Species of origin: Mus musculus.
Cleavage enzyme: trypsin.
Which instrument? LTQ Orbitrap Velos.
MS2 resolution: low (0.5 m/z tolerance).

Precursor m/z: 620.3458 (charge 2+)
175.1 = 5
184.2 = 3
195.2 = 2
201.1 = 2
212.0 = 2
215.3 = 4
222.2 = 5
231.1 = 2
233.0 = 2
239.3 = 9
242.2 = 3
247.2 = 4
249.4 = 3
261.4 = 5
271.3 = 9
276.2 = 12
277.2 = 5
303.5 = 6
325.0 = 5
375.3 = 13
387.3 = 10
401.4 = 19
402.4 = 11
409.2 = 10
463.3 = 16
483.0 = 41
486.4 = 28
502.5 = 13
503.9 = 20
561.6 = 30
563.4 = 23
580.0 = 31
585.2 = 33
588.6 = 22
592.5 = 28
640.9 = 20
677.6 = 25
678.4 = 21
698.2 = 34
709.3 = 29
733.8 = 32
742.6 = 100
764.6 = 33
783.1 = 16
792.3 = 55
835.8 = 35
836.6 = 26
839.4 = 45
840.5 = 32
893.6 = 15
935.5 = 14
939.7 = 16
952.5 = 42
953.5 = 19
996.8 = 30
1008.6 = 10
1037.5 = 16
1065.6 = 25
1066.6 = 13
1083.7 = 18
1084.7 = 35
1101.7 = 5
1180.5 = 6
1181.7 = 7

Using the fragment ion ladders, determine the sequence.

The precursor's neutral mass is 1238.677 Da, given m/z 620.3458 and charge 2+.

Series: y; read from: C-terminus; start: water plus a proton (19.018):
y1 175.1: +156.1 = R
y3 401.4: +226.3 = a gap that may be E + P, or L/I + L/I (this step gives no order)
y5 677.6: +276.2 = a gap that may be E + F, or E + M(+15.99), or L/I + Y (this step gives no order)
y7 939.7: +262.1 = a gap that may be D + F, or D + M(+15.99), or M + M, or V + Y (this step gives no order)
y8 996.8: +57.1 = G
y9 1083.7: +86.9 = S
Gap between the last y ion and the whole peptide (MH+): 156.0 = R

b series | from N-terminus | start H+ (1.007):
b? 563.4: +562.4 = a stretch that the mass alone does not identify
b? 839.4: +276.0 = a gap that may be E + F, or E + M(+15.99), or L/I + Y (this step gives no order)
b? 952.5: +113.1 = L/I
b? 1065.6: +113.1 = L/I
Going from the last b ion to the whole peptide (MH+ minus water): 156.1 = R

What the steps support is RSG<gap 262.1><gap 276.0>LLR; they leave the rest open. L is written for L/I.

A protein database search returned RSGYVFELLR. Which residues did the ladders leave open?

YV accounts for the 262.1 gap (calc. 262.132).
FE accounts for the 276.0 gap (calc. 276.111).
The whole peptide comes to 1238.677 Da, against 1238.677 measured.

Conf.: secure, 99%
Assignments:
839.4 → b_7
952.5 → b_8
996.8 → y_8
1065.6 → b_9
677.6 → y_5
563.4 → b_5
401.4 → y_3
953.5 → b_8 isotope
1083.7 → y_9
939.7 → y_7
935.5 → b_8-NH3
1066.6 → b_9 isotope
271.3 → y_2-NH3
175.1 → y_1